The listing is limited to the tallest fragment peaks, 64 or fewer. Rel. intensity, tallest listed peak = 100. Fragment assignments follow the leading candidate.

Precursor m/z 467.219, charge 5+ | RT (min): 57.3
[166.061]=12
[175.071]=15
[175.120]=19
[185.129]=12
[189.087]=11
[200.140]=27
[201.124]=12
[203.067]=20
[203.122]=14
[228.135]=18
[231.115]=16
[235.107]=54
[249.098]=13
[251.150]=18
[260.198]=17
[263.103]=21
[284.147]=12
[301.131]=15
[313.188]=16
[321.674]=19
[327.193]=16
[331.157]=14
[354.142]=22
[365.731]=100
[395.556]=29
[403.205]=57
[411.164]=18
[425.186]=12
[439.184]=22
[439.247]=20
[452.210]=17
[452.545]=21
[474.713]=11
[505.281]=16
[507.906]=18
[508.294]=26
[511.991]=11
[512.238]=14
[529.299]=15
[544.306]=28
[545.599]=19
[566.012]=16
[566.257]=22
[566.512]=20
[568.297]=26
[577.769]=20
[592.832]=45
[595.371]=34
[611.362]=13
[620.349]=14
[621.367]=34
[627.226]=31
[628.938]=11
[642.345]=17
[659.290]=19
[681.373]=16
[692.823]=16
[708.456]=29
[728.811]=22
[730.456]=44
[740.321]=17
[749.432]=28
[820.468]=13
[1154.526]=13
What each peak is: y6(2+) = 403.205, y9(2+) = 577.769, y13(3+) = 545.599, y5(2+) = 321.674, y12(3+) = 507.906, y5 = 642.345, y7-NH3(2+) = 452.210, y4 = 505.281, y11(2+) = 692.823, y9 = 1154.526, b9(2+) = 474.713
Possible sequences: {"ASEHASDIHMVSFDYHQMVK": "90%"}
Modifications: none; Formula: C101H150N28O32S2; Matched intensity: 16%; Backbone bonds with an ion: 7 of 19; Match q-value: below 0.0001; Protein: Synaptojanin-1 (Synj1, Q8CHC4); Protein positions: 321-340; Protein's organism: Mus musculus; Residues the ladder does not order: A1-D7, M10-V11, S12-D14, Q17-K20

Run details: Biological source: Mus musculus. The sample: material: brain tryptic digest; dose: 100 ng peptide injected. The peptides come from proteins digested with trypsin. Fragment spectra were generated by HCD and measured on Q Exactive.